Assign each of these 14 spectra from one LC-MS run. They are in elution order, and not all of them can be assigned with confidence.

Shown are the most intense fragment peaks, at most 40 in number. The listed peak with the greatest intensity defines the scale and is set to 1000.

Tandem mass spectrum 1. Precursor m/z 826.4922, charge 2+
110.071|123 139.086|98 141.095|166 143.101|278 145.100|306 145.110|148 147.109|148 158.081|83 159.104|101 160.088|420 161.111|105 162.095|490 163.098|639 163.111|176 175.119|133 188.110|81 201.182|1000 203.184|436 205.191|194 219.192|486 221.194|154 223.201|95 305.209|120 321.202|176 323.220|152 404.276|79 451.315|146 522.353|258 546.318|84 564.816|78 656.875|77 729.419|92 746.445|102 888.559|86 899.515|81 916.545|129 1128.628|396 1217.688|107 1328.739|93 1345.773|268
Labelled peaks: y_1 at 451.315, y_2 at 522.353, b_1 at 404.276, b_4 at 746.445, b_6 at 916.545, b_8 at 1128.628, b_8^2+ at 564.816, b_4-NH3 at 729.419, b_6-NH3 at 899.515, tag ion at 305.209
Sequence: (+304.21)-VRGEVAPDAK(+304.21) with an M+2 precursor
Match confidence: 0.99

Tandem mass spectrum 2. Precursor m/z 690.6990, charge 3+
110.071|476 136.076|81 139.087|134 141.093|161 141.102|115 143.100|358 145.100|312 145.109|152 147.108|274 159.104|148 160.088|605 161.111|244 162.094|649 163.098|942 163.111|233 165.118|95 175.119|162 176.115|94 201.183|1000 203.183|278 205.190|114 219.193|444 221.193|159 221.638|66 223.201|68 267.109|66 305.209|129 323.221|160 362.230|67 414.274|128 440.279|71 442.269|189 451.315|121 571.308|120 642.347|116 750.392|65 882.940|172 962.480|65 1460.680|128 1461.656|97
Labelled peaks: none
Sequence: no confident match

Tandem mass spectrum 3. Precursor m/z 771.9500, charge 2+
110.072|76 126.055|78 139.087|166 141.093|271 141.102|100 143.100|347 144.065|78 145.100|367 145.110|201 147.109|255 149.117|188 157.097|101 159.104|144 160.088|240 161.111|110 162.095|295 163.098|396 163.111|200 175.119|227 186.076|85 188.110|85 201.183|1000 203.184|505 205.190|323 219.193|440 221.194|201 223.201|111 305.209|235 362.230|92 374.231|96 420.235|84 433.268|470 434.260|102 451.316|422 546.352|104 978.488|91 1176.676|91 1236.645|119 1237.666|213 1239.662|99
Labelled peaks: y_1 at 451.316, b_1 at 433.268, b_2 at 546.352, b_7 at 978.488
Sequence: (+304.21)-QLGC(+57.02)GSALK(+304.21) with an M+1 precursor
Match confidence: 0.55

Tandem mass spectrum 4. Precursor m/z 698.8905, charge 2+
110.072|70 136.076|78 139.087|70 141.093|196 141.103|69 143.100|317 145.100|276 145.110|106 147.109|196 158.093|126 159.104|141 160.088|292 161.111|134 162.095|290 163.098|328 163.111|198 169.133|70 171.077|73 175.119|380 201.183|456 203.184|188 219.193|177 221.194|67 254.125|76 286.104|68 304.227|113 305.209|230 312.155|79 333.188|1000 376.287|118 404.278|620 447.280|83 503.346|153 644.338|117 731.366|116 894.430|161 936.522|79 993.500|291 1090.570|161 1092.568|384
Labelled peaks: y_1 at 175.119, y_3 at 333.188, y_6 at 644.338, y_7 at 731.366, y_8 at 894.430, y_9 at 993.500, b_1 at 404.278, b_2 at 503.346, y_1-NH3 at 158.093, a_1 at 376.287, int(PVD) at 312.155, immonium Y at 136.076
Sequence: (+304.21)-VVYSPVDGTR
Match confidence: 0.99

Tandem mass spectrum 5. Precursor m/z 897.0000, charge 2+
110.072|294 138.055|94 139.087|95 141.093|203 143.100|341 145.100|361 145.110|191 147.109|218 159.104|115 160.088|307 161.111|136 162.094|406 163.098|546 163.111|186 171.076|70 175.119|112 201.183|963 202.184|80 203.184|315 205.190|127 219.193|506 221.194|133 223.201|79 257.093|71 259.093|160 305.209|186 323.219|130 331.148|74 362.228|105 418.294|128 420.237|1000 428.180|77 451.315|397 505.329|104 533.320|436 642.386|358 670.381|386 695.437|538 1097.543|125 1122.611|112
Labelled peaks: y_1 at 451.315, y_3 at 695.437, y_7 at 1122.611, b_1 at 420.237, b_2 at 533.320, b_3 at 670.381, b_7 at 1097.543, a_2 at 505.329, a_3 at 642.386, immonium H at 110.072, tag ion at 305.209
Sequence: (+304.21)-DLHPNTDPFK(+304.21) with an M+1 precursor
Match confidence: 0.98

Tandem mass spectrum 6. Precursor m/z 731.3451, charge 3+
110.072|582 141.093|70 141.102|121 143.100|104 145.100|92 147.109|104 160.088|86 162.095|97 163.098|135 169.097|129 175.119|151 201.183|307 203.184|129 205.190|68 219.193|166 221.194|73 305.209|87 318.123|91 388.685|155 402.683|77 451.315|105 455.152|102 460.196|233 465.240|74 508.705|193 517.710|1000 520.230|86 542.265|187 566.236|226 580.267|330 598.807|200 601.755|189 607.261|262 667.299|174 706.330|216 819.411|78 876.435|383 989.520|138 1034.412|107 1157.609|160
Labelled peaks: y_1 at 175.119, y_4 at 520.230, y_5 at 607.261, y_6 at 706.330, y_7 at 819.411, y_8 at 876.435, y_9 at 989.520, y_11 at 1157.609, b_1 at 465.240, b_2 at 580.267, b_3 at 667.299, b_4^2+ at 402.683, b_5^2+ at 460.196, b_6 at 1034.412, b_6^2+ at 517.710, b_7^2+ at 566.236, b_8^2+ at 601.755, y_2-NH3 at 318.123, b_6-H2O^2+ at 508.705, int(PA-CO) at 141.102, int(PA) at 169.097, int(DSHD) at 455.152, immonium H at 110.072
Sequence: (+304.21)-C(+57.02)DSHDDPALGLVSGQC(+57.02)R with an M+1 precursor
Match confidence: 0.99

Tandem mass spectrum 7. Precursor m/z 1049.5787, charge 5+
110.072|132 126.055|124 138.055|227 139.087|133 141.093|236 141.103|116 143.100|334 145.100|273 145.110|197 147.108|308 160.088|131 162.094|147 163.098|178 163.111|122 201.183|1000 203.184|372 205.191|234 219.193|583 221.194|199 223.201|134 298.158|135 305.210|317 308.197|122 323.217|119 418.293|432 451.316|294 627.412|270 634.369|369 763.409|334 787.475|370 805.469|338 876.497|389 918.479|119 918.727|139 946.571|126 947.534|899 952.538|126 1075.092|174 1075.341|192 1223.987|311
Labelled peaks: y_1 at 451.316, y_4 at 805.469, y_5 at 952.538, y_27^3+ at 1223.987, b_1 at 418.293, b_3 at 634.369, b_4 at 763.409, b_5 at 876.497, b_6 at 947.534, b_9^2+ at 787.475, int(PPL) at 308.197, int(PPK(+304.21)) at 627.412, tag ion at 305.210
Sequence: (+304.21)-LTDELAPPK(+304.21)PPLPEGEVPPPRPPPPEEK(+304.21)DEEFPEQK(+304.21) with an M+1 precursor
Match confidence: 0.90

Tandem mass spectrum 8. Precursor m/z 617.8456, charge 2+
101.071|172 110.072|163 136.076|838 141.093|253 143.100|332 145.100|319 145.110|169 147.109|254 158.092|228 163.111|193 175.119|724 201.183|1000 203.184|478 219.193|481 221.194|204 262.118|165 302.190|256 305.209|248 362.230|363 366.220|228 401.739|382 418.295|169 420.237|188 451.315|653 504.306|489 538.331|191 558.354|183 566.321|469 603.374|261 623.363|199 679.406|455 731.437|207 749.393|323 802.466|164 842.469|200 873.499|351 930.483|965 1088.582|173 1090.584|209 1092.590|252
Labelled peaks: y_1 at 175.119, b_1 at 362.230, b_3 at 566.321, b_4 at 679.406, b_5 at 842.469, y_1-NH3 at 158.092, a_3 at 538.331, immonium Y at 136.076, tag ion at 305.209
Sequence: (+304.21)-GGFLYFAR
Match confidence: 0.98

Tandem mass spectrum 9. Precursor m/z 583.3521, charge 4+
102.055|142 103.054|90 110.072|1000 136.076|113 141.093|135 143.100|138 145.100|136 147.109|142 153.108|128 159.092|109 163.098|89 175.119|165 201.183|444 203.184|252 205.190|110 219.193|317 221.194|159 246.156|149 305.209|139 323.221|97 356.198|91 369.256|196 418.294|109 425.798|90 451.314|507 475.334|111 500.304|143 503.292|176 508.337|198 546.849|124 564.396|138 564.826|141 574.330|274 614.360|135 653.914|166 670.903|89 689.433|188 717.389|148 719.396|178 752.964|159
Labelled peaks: y_1 at 175.119, y_2 at 246.156, y_5 at 503.292, y_6 at 574.330, y_7^2+ at 356.198, b_1^2+ at 369.256, b_2^2+ at 425.798, b_4^2+ at 546.849, b_8^2+ at 752.964, immonium H at 110.072, tag ion at 305.209
Sequence: (+304.21)-K(+304.21)LNQALLDLHALGSAR with an M+2 precursor
Match confidence: 0.98

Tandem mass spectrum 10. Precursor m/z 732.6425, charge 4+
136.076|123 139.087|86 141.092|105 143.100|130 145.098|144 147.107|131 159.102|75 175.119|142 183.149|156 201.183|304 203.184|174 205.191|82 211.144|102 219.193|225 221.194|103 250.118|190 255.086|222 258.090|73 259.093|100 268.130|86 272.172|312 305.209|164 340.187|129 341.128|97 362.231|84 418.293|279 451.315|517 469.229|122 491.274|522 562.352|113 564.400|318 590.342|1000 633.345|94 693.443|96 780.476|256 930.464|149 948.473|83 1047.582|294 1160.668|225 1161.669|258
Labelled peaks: y_1 at 451.315, y_2 at 564.400, y_3 at 693.443, y_4 at 780.476, b_1 at 362.231, b_2 at 491.274, b_3 at 590.342, b_6 at 948.473, b_6-H2O at 930.464, a_3 at 562.352, int(PLE) at 340.187, int(PLEE) at 469.229, tag ion at 305.209
Sequence: (+304.21)-GEVPC(+57.02)TVTSASPLEEATLSELK(+304.21) with an M+1 precursor
Match confidence: 0.90

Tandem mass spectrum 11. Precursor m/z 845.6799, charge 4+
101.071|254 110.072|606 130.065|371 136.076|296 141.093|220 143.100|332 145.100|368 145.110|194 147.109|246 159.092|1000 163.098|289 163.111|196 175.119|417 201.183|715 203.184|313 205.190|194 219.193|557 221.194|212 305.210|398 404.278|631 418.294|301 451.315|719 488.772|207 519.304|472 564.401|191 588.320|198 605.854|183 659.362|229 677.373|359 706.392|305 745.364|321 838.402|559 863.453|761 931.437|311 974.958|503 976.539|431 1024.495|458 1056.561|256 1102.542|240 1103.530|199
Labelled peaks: y_1 at 175.119, y_6 at 706.392, y_8^2+ at 488.772, y_13^2+ at 745.364, y_15^2+ at 838.402, y_16^2+ at 931.437, y_17^2+ at 974.958, y_18^2+ at 1024.495, y_20^2+ at 1102.542, b_1 at 404.278, b_2 at 519.304, b_4 at 677.373, b_5 at 863.453, b_6 at 976.539, y_9-NH3 at 1056.561, b_4-H2O at 659.362, immonium Q at 101.071, immonium Y at 136.076, immonium W at 159.092, tag ion at 305.210
Sequence: (+304.21)-VN(+0.98)GTWLQAGVVSWGEGC(+57.02)AQPNRPGIYTR with an M+1 precursor
Match confidence: 0.90

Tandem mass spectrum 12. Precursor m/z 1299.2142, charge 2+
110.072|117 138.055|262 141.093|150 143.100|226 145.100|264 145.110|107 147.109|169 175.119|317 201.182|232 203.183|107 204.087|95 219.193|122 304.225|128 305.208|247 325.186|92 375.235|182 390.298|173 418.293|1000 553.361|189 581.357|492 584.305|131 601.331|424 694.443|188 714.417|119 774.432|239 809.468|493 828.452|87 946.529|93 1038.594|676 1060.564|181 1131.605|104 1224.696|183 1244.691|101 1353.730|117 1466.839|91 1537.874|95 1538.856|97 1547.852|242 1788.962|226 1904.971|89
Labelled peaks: y_1 at 175.119, y_3 at 375.235, y_5 at 601.331, y_6 at 714.417, y_7 at 828.452, y_9 at 1038.594, y_11 at 1224.696, y_12 at 1353.730, y_13 at 1466.839, y_14 at 1537.874, y_16 at 1788.962, b_1 at 418.293, b_2 at 581.357, b_3 at 694.443, b_4 at 809.468, b_5 at 946.529, b_6 at 1060.564, b_7 at 1131.605, b_8 at 1244.691, y_5-NH3 at 584.305, a_1 at 390.298, a_2 at 553.361, int(PLN) at 325.186, immonium H at 110.072
Sequence: (+304.21)-LYLDHNALESVPLNLPESLR
Match confidence: 0.99

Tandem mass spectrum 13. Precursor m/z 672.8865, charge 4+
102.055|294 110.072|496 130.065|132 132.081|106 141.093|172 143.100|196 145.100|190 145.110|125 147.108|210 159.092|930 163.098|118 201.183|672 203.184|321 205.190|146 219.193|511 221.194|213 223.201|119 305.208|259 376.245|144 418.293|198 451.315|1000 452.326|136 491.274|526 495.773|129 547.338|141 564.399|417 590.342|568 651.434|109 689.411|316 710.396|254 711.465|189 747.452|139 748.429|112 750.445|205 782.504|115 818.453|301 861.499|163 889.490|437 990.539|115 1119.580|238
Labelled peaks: y_1 at 451.315, y_2 at 564.399, y_3 at 651.434, y_8^2+ at 750.445, b_1 at 376.245, b_2 at 491.274, b_3 at 590.342, b_4 at 689.411, b_5 at 818.453, b_6 at 889.490, a_6 at 861.499, immonium E at 102.055, immonium W at 159.092, tag ion at 305.208
Sequence: (+304.21)-ADVVEAWIADK(+304.21)ETSLK(+304.21) with an M+1 precursor
Match confidence: 0.99

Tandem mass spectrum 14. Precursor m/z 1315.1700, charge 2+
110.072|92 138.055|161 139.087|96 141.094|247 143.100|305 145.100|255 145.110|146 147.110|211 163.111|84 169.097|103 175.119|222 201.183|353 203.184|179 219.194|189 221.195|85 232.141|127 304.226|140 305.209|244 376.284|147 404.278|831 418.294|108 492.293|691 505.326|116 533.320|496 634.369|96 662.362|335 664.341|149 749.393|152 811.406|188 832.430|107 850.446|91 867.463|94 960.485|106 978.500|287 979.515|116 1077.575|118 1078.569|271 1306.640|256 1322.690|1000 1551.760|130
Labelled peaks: y_1 at 175.119, y_2 at 232.141, y_4 at 492.293, y_6 at 664.341, y_7 at 811.406, y_10 at 1078.569, y_12 at 1322.690, y_15 at 1551.760, b_1 at 404.278, b_2 at 533.320, b_3 at 662.362, b_4 at 749.393, b_5 at 850.446, b_6 at 978.500, b_7 at 1077.575, b_10 at 1306.640, b_5-H2O at 832.430, b_6-H2O at 960.485, a_1 at 376.284, a_2 at 505.326, a_3 at 634.369, int(PA) at 169.097
Sequence: (+304.21)-VEESTQVGGDPFPAVFGDFLGR with an M+1 precursor
Match confidence: 0.99

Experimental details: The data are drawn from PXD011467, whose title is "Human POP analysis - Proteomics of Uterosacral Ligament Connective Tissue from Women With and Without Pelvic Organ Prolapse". The sample material stems from Homo sapiens. Sample details: material: uterosacral ligament connective tissue. Digestion was done with trypsin. Instrument: Q Exactive.